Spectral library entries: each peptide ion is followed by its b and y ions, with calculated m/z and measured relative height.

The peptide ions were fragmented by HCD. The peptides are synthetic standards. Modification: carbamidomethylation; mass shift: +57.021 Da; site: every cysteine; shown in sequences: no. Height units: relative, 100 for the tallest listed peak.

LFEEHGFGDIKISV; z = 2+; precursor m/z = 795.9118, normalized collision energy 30
118.086|2 <y1>
205.118|25 <y2>
261.160|21 <b2>
318.202|10 <y3>
390.202|12 <b3>
446.297|19 <y4>
516.725|6 <b9++>
519.245|5 <b4>
536.793|12 <y10++>
559.381|15 <y5>
601.314|4 <y11++>
637.314|29 <b11++>
656.304|27 <b5>
665.836|9 <y12++>
693.856|77 <b12++>
713.325|13 <b6>
737.372|29 <b13++>
739.370|8 <y13++>
860.394|15 <b7>
878.498|5 <y8>
917.415|6 <b8>
935.520|15 <y9>
1032.442|83 <b9>
1072.579|9 <y10>
1145.526|100 <b10>
1201.621|5 <y11>
1273.621|30 <b11>
1330.664|4 <y12>

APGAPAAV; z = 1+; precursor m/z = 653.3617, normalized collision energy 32
118.086|2 <y1>
169.097|35 <b2>
189.123|8 <y2>
226.119|32 <b3>
260.160|6 <y3>
297.156|33 <b4>
357.213|100 <y4>
394.208|13 <b5>
428.250|5 <y5>
465.246|20 <b6>
485.272|1 <y6>
536.283|14 <b7>
582.325|14 <y7>

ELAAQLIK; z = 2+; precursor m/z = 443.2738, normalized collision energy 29
147.113|5 <y1>
243.134|33 <b2>
260.197|4 <y2>
314.171|5 <b3>
385.208|3 <b4>
501.340|12 <y4>
513.267|3 <b5>
572.377|16 <y5>
626.351|2 <b6>
643.414|100 <y6>

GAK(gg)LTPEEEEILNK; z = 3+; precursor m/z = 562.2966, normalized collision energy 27
129.066|3 <b2>
147.113|8 <y1>
261.156|26 <y2>
293.171|7 <b5++>
341.698|7 <b6++>
371.204|20 <b3>
374.240|27 <y3>
406.219|5 <b7++>
437.729|1 <y7++>
470.740|4 <b8++>
484.288|21 <b4>
487.324|20 <y4>
535.262|2 <b9++>
550.777|100 <y9++>
585.336|64 <b5>
599.783|3 <b10++>
601.301|14 <y10++>
616.366|28 <y5>
682.388|3 <b6>
745.409|32 <y6>
769.888|2 <b13++>
778.912|5 <y12++>
811.431|13 <b7>
874.452|36 <y7>
940.473|6 <b8>
1003.494|11 <y8>
1069.516|2 <b9>
1100.547|15 <y9>
1198.559|5 <b10>
1201.595|2 <y10>
1311.643|1 <b11>

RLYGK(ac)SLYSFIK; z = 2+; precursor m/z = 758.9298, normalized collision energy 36
147.113|100 <y1>
260.197|55 <y2>
374.211|36 <b6++>
430.753|11 <b7++>
512.285|12 <b8++>
660.383|37 <b5>
747.415|49 <b6>
860.499|84 <b7>
1023.562|16 <b8>
1110.594|75 <b9>
1257.663|84 <b10>

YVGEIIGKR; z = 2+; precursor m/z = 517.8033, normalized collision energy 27
175.119|4 <y1>
263.139|19 <b2>
320.160|3 <b3>
360.235|7 <y3>
386.737|19 <y7++>
436.272|12 <y8++>
449.203|5 <b4>
473.319|11 <y4>
562.287|2 <b5>
586.404|13 <y5>
715.446|4 <y6>
772.468|100 <y7>
871.536|7 <y8>

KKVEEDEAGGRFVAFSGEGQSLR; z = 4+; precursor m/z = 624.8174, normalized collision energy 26
129.102|9 <b2++>
175.119|9 <y1>
280.661|5 <y5++>
288.203|4 <y2>
345.182|1 <y6++>
365.193|5 <b6++>
373.693|7 <y7++>
375.235|25 <y3>
417.209|12 <y8++>
429.714|7 <b7++>
465.232|9 <b8++>
482.584|4 <b13+++>
490.743|5 <y9++>
493.743|2 <b9++>
503.294|14 <y4>
506.263|16 <b14+++>
555.286|3 <b15+++>
560.315|77 <y5>
584.297|7 <b16+++>
603.304|2 <b17+++>
614.351|2 <b5>
646.318|4 <b18+++>
665.325|3 <b19+++>
673.839|2 <b12++>
689.358|17 <y6>
723.373|17 <b13++>
729.378|7 <b6>
746.379|36 <y7>
755.892|2 <y14++>
758.891|100 <b14++>
784.402|27 <y15++>
819.921|21 <y16++>
832.426|60 <b15++>
833.411|45 <y8>
858.420|6 <b7>
875.942|20 <b16++>
884.442|4 <y17++>
904.452|30 <b17++>
968.974|9 <b18++>
980.480|3 <y9>
997.484|2 <b19++>

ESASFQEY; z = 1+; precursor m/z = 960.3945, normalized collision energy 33
182.081|100 <y1>
217.082|10 <b2>
288.119|21 <b3>
311.124|8 <y2>
375.151|31 <b4>
439.182|12 <y3>
522.219|15 <b5>
586.251|10 <y4>
650.278|15 <b6>